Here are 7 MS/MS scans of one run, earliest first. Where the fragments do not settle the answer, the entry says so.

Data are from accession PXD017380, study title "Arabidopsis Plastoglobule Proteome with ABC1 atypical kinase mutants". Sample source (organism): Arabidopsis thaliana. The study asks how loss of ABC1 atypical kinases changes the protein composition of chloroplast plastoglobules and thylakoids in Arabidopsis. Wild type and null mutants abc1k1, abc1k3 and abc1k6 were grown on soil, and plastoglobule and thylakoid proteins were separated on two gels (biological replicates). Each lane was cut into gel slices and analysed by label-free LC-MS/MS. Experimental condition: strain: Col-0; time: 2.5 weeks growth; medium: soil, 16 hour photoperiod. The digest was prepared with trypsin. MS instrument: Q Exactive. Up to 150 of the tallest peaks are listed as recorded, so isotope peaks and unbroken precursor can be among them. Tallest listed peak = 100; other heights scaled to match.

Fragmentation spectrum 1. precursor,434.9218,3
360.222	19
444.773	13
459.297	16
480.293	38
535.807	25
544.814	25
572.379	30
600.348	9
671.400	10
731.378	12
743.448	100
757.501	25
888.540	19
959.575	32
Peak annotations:
mz,ion
360.222,y4+
444.773,y8++
459.297,y5+
480.293,y9++
535.807,y10-H2O++
544.814,y10++
572.379,y6+
731.378,b6+
757.501,y7+
888.540,y8+
959.575,y9+
Candidates:
1. ITEAMK[+57.0215]LVAAAK (0.75)

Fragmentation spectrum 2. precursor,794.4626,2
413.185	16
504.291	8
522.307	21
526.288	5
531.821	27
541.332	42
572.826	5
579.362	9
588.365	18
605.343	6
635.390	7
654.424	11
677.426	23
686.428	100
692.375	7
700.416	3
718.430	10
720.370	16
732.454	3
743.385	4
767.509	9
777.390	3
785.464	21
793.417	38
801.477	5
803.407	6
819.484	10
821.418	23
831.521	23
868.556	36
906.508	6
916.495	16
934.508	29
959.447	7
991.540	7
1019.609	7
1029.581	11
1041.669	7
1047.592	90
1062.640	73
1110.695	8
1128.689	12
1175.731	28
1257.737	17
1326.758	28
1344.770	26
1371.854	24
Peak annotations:
mz,ion
522.307,internal IH[+57.0215]TL
526.288,b5+
531.821,y9++
541.332,y5+
572.826,b10++
579.362,y10-H2O++
588.365,y10++
605.343,internal PVIH[+57.0215]T
654.424,y6+
677.426,y12-H2O++
686.428,y12++
692.375,a6+
718.430,internal PVIH[+57.0215]TL
720.370,b6+
767.509,y7+
785.464,precursor-H2O++
803.407,b7-H2O+
821.418,b7+
868.556,y8+
906.508,a8+
916.495,b8-H2O+
934.508,b8+
1029.581,b9-H2O+
1047.592,b9+
1062.640,y9+
1175.731,y10+
1257.737,b11+
1326.758,b12-H2O+
1344.770,b12+
1371.854,y12+
Candidates:
1. SEPVIH[+57.0215]TLLPLSPK (0.90)

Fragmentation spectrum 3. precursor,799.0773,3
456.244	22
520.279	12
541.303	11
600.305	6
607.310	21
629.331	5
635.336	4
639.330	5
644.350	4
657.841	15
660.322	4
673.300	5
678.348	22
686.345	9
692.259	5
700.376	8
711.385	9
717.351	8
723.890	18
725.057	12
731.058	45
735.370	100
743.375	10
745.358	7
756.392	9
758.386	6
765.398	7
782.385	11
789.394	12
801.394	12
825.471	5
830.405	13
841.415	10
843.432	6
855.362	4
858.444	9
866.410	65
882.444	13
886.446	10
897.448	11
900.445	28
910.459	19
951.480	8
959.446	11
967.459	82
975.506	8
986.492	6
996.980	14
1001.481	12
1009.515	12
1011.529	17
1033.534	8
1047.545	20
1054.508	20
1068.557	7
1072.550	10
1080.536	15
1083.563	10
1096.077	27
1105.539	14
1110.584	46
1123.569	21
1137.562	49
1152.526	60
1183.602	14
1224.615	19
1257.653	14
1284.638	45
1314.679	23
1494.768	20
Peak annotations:
mz,ion
520.279,y5+
607.310,y6+
629.331,b13++
657.841,b14++
678.348,y7+
717.351,y8-H2O+
735.370,y8+
756.392,b16-NH3++
866.410,y9+
882.444,b10-H2O+
900.445,b10+
967.459,y10+
1047.545,y21++
1080.536,y11+
1110.584,b12+
1137.562,y12+
1257.653,b13+
1284.638,y13+
1314.679,b14+
1494.768,y15+
Candidates:
1. VGGSGVEAKDPIFGLTMGASSQASK isolated at M+1 (0.90)

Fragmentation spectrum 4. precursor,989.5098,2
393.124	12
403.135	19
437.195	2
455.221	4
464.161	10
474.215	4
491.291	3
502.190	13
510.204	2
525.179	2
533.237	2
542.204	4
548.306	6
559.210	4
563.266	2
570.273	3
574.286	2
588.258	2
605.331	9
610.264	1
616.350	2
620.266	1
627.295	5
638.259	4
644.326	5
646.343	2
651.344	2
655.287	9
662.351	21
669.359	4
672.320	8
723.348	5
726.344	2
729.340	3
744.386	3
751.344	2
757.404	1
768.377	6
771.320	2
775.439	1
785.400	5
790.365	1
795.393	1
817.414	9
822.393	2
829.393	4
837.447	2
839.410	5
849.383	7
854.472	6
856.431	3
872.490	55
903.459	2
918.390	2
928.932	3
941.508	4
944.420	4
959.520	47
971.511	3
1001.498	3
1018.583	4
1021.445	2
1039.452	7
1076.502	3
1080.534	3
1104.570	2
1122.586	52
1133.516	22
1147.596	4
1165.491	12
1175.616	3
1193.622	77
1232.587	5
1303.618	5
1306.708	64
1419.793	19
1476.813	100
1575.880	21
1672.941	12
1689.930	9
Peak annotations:
mz,ion
491.291,y5+
542.204,b5-NH3+
548.306,y6+
605.331,y7+
644.326,a6+
655.287,b6-NH3+
662.351,y8+
672.320,b6+
757.404,a7+
768.377,b7-NH3+
775.439,y9+
785.400,b7+
839.410,b8-NH3+
854.472,y10-H2O+
856.431,b8+
872.490,y10+
941.508,y11-H2O+
959.520,y11+
1001.498,b9-H2O+
1104.570,y12-H2O+
1122.586,y12+
1175.616,y13-H2O+
1193.622,y13+
1306.708,y14+
1419.793,y15+
1476.813,y16+
1575.880,y17+
1689.930,y18+
Candidates:
1. NC[+71.0371]NVGLLAYSPLGGGSLSGK (0.75)

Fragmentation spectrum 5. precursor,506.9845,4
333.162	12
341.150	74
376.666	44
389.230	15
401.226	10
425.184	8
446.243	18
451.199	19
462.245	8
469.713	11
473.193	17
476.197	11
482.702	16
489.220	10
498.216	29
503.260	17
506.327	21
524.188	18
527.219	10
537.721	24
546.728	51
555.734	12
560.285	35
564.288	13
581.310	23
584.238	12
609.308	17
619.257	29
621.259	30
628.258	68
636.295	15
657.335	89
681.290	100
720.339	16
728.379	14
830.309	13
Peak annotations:
mz,ion
341.150,y7++
376.666,y8++
425.184,internal YFGG
469.713,y9++
527.219,y5+
581.310,a6+
584.238,y6+
609.308,b6+
681.290,y7+
Candidates:
1. ALYFGGVYDTWAPGGGDVR, carrying an aluminium ion in place of three protons (+23.958 Da) at an undetermined site (0.40)

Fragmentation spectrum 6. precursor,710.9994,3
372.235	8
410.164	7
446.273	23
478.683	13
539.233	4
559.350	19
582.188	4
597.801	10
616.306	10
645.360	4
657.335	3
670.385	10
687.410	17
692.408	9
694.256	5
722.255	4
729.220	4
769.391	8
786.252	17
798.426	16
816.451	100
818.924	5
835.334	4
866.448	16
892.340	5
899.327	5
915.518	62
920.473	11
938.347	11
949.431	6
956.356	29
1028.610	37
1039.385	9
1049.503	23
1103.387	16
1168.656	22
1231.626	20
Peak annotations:
mz,ion
446.273,y4+
559.350,y5+
670.385,y6-NH3+
687.410,y6+
729.220,b6+
786.252,b7+
798.426,y7-H2O+
816.451,y7+
899.327,b8+
915.518,y8+
938.347,b9-H2O+
956.356,b9+
1028.610,y9+
1103.387,b10+
Candidates:
1. DFMDGM[+31.9898]GLGM[+15.9949]LVEQLGELK (0.45)
2. DFM[+31.9898]DGMGLGM[+15.9949]LVEQLGELK (0.40)
Localization is not certain.

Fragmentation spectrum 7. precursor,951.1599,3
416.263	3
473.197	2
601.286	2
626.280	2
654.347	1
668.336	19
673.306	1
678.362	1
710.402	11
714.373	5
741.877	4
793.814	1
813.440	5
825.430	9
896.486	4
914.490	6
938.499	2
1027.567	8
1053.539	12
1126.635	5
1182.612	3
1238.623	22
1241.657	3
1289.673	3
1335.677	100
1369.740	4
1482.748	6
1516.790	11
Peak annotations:
mz,ion
416.263,y4+
601.286,b5+
626.280,internal PGQS[+27.9949]ID
668.336,y12++
710.402,y6+
714.373,b6+
741.877,y13++
813.440,b7+
825.430,y7+
896.486,b8-H2O+
914.490,b8+
1027.567,b9+
1053.539,y9+
1126.635,b10+
1238.623,y11+
1241.657,b11+
1335.677,y12+
1369.740,b12+
1482.748,y13+
1516.790,b13+
Candidates:
1. IKDEDIVTLVDQFPGQS[+27.9949]IDFFGALR (0.90)